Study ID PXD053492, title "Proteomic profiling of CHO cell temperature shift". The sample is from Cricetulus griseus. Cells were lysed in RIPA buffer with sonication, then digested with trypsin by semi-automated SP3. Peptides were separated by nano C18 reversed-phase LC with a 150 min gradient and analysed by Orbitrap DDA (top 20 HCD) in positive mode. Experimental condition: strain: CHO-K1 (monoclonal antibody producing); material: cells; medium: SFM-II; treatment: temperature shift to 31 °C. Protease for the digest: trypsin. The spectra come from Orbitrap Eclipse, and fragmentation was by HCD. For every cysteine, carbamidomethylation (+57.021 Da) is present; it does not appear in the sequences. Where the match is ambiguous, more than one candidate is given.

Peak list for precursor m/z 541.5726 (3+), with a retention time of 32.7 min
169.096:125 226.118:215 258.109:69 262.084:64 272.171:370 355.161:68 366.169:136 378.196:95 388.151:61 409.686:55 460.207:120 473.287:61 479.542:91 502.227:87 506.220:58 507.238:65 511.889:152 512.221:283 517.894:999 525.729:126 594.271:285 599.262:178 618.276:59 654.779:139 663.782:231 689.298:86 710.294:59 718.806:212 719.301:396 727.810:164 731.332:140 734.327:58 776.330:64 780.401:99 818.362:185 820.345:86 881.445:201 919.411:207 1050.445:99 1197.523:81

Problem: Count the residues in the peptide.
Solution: 15 residues.

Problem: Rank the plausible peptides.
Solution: APQEFMTSHSESGSK, 0.99

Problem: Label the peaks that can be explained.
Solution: 378.196 -> y4; 507.238 -> y5; 594.271 -> y6; 731.332 -> y7; 366.169 -> y7 2+; 818.362 -> y8; 409.686 -> y8 2+; 919.411 -> y9; 460.207 -> y9 2+; 1050.445 -> y10; 525.729 -> y10 2+; 1197.523 -> y11; 599.262 -> y11 2+; 663.782 -> y12 2+; 727.810 -> y13 2+; 776.330 -> y14 2+; 517.894 -> y14 3+; 169.096 -> b2; 654.779 -> y12-H2O 2+; 718.806 -> y13-H2O 2+; 719.301 -> y13-NH3 2+; 506.220 -> b9-H2O 2+; 226.118 -> int. PQ; 258.109 -> int. QE; 355.161 -> int. PQE; 502.227 -> int. PQEF